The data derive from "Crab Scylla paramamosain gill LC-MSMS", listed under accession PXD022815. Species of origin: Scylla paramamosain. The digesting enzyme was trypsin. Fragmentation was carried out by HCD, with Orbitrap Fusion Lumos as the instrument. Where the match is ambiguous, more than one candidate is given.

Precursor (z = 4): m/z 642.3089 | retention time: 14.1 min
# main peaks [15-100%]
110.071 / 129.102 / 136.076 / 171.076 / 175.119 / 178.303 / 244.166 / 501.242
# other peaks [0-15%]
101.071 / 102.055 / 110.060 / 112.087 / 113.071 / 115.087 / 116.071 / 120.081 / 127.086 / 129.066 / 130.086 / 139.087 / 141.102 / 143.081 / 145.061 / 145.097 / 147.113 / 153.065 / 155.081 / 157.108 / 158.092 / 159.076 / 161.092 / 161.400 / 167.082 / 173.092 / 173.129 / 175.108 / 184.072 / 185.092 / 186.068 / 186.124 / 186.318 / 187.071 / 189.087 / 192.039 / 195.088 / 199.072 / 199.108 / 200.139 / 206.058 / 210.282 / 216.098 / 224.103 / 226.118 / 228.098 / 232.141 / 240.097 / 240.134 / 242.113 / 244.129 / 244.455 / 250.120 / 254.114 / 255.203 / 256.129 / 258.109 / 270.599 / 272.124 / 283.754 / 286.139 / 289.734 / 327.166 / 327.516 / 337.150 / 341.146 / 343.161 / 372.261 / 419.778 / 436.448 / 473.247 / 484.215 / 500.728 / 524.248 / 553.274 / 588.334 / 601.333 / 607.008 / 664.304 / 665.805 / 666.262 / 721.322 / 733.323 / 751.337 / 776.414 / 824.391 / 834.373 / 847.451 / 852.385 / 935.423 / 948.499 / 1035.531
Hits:
  QRSEYSTTTTSTSTSTASTTDKPK [very strong, 99%]
PTMs: none
Monoisotopic mass: 2565.2042 Da
Bond coverage: 12 of 23
Taxon: Scylla paramamosain
Order not shown by the fragments: Q1-E4, T8-T14, S18-T19, T20-D21
Assignments: a1 = 101.071, imm E = 102.055, imm R-NH3 = 112.087, y1-H2O = 129.102, y1-NH3 = 130.086, imm Y = 136.076, y1 = 147.113, y2 = 244.166, y3 = 372.261, a4 = 473.247, b4-NH3 = 484.215, b4 = 501.242, y5 = 588.334, b5 = 664.304, b6-H2O = 733.323, b6 = 751.337, y7 = 776.414, a7 = 824.391, b7-H2O = 834.373, y8 = 847.451, b7 = 852.385, b8-H2O = 935.423, y9 = 948.499, y10 = 1035.531